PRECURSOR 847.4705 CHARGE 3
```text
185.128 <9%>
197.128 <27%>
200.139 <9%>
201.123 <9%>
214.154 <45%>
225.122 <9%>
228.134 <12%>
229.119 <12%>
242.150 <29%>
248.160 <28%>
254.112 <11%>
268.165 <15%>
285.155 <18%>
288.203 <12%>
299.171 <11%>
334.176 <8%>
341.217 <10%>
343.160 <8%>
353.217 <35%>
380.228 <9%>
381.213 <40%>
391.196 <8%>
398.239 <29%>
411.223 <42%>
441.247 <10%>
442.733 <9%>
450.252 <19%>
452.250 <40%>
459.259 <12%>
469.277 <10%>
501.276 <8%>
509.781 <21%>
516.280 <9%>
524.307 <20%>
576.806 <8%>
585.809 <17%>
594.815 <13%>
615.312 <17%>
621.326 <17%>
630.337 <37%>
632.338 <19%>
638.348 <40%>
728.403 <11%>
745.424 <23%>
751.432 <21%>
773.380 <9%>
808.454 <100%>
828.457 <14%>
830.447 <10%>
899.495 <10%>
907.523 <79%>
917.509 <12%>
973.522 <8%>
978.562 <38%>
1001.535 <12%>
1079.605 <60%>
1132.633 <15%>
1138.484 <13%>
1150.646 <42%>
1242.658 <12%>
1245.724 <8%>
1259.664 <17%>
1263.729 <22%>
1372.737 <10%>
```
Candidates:
1. QIGVAYITATSTALATAVGLNLYTK (confidence 99%)
Modified residues: none
Chemical formula: C115H190N28O36
Bond coverage: 18 of 24
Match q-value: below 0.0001
Source protein: Sidoreflexin (sfxn2, A0A8C4INY6)
Residues: 143-167
Order taken from the database: Q1-I2, T8-A9, T10-A13, T24-K25
Marked peaks:
  185.128 int AL
  200.139 int LN-CO
  214.154 a2
  225.122 b2-NH3
  228.134 int LN
  242.150 b2
  248.160 y2
  285.155 int GLN
  299.171 b3
  334.176 int VAY
  341.217 int LNL
  380.228 b4-H2O
  381.213 b4-NH3
  391.196 int NLY
  398.239 b4
  411.223 y3
  452.250 b5-NH3
  469.277 b5
  524.307 y4
  615.312 b6-NH3
  621.326 y5-NH3
  632.338 b6
  638.348 y5
  728.403 b7-NH3
  745.424 b7
  751.432 y6
  808.454 y7
  828.457 b8-H2O
  899.495 b9-H2O
  907.523 y8
  917.509 b9
  978.562 y9
  1001.535 b10-NH3
  1079.605 y10
  1132.633 y11-H2O
  1150.646 y11
  1245.724 y12-H2O
  1259.664 b13-H2O
  1263.729 y12
  1372.737 b14-H2O

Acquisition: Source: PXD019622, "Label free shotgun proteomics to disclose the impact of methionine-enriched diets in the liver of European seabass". Species sampled: Dicentrarchus labrax. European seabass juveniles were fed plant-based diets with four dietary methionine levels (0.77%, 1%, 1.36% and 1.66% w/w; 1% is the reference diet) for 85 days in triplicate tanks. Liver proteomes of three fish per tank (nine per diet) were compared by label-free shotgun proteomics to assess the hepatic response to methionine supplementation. Sample details: material: liver; time: 85 days of feeding. Proteolysis: trypsin. The instrument was Q Exactive.